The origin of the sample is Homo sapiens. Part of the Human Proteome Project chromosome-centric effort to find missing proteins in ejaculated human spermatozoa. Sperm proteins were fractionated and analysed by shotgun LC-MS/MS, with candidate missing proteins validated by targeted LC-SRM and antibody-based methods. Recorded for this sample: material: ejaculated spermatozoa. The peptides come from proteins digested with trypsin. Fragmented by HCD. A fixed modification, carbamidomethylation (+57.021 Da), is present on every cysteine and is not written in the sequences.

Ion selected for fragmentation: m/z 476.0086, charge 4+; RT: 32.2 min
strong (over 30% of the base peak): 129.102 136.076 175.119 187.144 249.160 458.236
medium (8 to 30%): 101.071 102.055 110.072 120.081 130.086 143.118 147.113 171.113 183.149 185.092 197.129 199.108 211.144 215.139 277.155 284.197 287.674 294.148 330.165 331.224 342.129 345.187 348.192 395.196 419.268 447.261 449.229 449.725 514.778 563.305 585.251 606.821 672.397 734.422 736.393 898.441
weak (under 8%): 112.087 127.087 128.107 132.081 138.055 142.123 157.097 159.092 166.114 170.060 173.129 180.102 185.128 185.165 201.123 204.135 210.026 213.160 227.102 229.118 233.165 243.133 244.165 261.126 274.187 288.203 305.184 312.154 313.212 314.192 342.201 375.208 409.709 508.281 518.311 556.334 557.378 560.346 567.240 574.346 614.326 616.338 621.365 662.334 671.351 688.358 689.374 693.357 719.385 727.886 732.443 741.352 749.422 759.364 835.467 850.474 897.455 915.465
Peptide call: YLAVLESPIPEDKDRR
Assignment confidence: 0.99
Lower-ranked matches: none
Precursor mass error: -0.1 ppm
Share of listed intensity explained: 46%
Protein match: EF-hand domain-containing protein 1 (EFHC1, Q5JVL4)
Location: 422-437
Observed mass: 1900.005 Da
Matched peaks:
imm E	102.055
imm R-NH3	112.087
imm Y	136.076
y_2++	166.114
y_1	175.119
a_2	249.160
b_2	277.155
internal LAV	284.197
y_4++	287.674
internal LES-H2O	312.154
y_2-H2O	313.212
y_2-NH3	314.192
internal LES	330.165
y_2	331.224
internal PED	342.129
internal VLE	342.201
y_5++	345.187
b_3	348.192
y_6++	409.709
a_4	419.268
b_4	447.261
y_7-H2O++	449.229
y_7-NH3++	449.725
y_7++	458.236
y_8++	514.778
y_4-H2O	556.334
b_5	560.346
y_9++	563.305
y_4	574.346
internal PEDKD	585.251
y_10++	606.821
y_11-H2O++	662.334
b_13-H2O++	719.385
y_12++	727.886
internal PEDKDR	741.352
y_7-H2O	897.455
y_7-NH3	898.441
y_7	915.465